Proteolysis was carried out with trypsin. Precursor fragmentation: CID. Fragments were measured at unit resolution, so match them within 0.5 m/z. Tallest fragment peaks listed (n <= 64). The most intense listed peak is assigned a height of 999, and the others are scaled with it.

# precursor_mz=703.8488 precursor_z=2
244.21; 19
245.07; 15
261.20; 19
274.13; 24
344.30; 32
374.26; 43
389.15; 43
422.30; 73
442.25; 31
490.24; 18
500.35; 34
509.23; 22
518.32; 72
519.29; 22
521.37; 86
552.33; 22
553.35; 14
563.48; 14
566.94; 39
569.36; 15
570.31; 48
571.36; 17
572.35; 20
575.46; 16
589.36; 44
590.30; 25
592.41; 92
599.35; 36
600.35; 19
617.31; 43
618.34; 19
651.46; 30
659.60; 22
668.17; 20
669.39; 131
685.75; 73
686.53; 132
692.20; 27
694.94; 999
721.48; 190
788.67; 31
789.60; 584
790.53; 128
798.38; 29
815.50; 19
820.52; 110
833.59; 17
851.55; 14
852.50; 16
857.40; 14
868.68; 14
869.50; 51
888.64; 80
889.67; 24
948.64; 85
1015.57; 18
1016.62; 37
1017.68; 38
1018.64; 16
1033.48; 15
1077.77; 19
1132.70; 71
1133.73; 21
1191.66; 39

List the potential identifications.
QSNEQVEAFLNK [0.99]

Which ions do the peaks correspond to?
parent-H2O++ 694.94
y6 721.48
b6 686.53
b6-NH3 669.39
y7 820.52
y5 592.41
y4 521.37
y8 948.64
b8-NH3 869.50
b5-NH3 570.31
y3 374.26
y10 1191.66
b9-NH3 1016.62
b4-NH3 442.25
b7-NH3 798.38
y2 261.20
b5-NH3 isotope 571.36
b9 1033.48

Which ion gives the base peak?
m/z 694.94, ion parent-H2O++, the whole peptide after loss of water.